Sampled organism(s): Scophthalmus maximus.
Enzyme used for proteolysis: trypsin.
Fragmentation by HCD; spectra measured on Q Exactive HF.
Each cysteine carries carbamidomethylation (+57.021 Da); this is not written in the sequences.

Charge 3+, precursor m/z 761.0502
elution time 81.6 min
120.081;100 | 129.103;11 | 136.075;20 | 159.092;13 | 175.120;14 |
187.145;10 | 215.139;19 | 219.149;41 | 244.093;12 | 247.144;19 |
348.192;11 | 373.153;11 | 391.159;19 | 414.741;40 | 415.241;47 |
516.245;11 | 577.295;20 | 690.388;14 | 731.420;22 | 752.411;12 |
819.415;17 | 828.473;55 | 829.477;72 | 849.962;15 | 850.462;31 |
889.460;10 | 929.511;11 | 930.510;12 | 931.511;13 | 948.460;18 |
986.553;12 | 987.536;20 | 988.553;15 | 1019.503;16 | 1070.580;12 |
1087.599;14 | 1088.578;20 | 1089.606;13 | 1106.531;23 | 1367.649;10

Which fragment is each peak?
120.081 F immonium, 175.120 y(1), 244.093 b(2), 373.153 b(3)-H2O, 391.159 b(3), 577.295 y(5), 690.388 y(6), 819.415 y(7), 889.460 y(16) 2+, 948.460 y(8), 1019.503 y(9), 1106.531 y(10), 1367.649 y(12)

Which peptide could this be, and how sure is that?
  ENFIPTIVNFSAEEISDSIR	0.99

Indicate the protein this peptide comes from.
Dynein heavy chain, cytosolic (F2P81_003336, A0A6A4TI75), residues 3417 to 3436; it is shared, with other genes numbering 1.

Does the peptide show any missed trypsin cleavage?
No site was missed.

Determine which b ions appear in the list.
b2 and b3.